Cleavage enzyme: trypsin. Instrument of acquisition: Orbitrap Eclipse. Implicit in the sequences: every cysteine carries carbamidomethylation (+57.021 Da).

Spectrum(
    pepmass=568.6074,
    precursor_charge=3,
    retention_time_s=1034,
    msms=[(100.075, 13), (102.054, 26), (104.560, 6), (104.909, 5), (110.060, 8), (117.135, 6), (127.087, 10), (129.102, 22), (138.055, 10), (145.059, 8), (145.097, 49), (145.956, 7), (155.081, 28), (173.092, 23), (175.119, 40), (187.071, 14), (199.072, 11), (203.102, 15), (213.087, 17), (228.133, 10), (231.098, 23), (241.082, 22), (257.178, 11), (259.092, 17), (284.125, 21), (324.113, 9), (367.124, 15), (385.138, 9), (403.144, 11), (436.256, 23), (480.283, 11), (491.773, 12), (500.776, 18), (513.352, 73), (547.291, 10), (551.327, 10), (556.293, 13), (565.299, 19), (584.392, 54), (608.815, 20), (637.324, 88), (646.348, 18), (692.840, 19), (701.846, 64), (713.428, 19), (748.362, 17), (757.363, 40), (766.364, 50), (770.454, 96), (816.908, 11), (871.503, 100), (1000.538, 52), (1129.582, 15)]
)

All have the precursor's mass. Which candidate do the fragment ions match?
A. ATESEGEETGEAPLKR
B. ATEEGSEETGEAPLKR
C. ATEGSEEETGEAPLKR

Selected: B, ATEEGSEETGEAPLKR.

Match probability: 99%
Ion assignments: 102.054 is imm E | 145.097 is a2 | 155.081 is b2-H2O | 173.092 is b2 | 175.119 is y1 | 187.071 is int(EG) | 203.102 is int(TE-CO) | 213.087 is int(TE-H2O) | 231.098 is int(TE) | 241.082 is int(EE-H2O) | 257.178 is y4^2+ | 259.092 is int(EE) | 284.125 is b3-H2O | 403.144 is int(EEGS) | 436.256 is y8^2+ | 491.773 is y9-H2O^2+ | 500.776 is y9^2+ | 513.352 is y4 | 556.293 is y10-H2O^2+ | 565.299 is y10^2+ | 584.392 is y5 | 608.815 is y11^2+ | 637.324 is y12^2+ | 692.840 is y13-H2O^2+ | 701.846 is y13^2+ | 713.428 is y6 | 757.363 is y14-H2O^2+ | 766.364 is y14^2+ | 770.454 is y7 | 871.503 is y8 | 1000.538 is y9 | 1129.582 is y10